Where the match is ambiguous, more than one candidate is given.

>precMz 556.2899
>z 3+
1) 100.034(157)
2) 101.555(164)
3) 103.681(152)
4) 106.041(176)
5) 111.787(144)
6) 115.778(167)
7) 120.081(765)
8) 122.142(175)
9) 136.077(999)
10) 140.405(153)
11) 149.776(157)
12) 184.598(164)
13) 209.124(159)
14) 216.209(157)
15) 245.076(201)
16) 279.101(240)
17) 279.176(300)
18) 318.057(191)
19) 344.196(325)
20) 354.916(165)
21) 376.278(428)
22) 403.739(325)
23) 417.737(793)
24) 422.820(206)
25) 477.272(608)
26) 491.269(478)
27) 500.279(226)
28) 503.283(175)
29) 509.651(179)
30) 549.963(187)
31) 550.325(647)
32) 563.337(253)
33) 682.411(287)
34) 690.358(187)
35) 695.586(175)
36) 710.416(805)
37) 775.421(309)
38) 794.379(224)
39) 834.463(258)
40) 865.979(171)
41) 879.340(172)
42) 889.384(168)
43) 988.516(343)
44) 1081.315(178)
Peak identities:
y1 376.278
y2 550.325
y4 794.379
b3 563.337
b4 710.416
b6 988.516
imm F 120.081
imm Y 136.077
Assignment: [TMT6plex]-IYGFYDEC[Propionamide]K[TMT6plex] (prob. 0.99)
Modifications: a TMT 6/10/11-plex tag on the N-terminus, propionamide on C8 and a TMT 6/10/11-plex tag on K9 | Cleavages seen: 6 of 8 | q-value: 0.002 | Precursor neutral mass: 1665.848 Da | Residues whose order the peaks leave open: I1-G3

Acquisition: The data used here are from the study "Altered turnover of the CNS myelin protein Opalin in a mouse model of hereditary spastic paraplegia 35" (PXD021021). Source species: Mus musculus. The sample: material: brain myelin; mixed conditions: wild type and FA2H knockout at 6, 13 and 17 months. Digestion: trypsin. MS used: LTQ Orbitrap Velos. Multiply charged fragments may be listed at their singly charged m/z, since the data were charge-deconvoluted.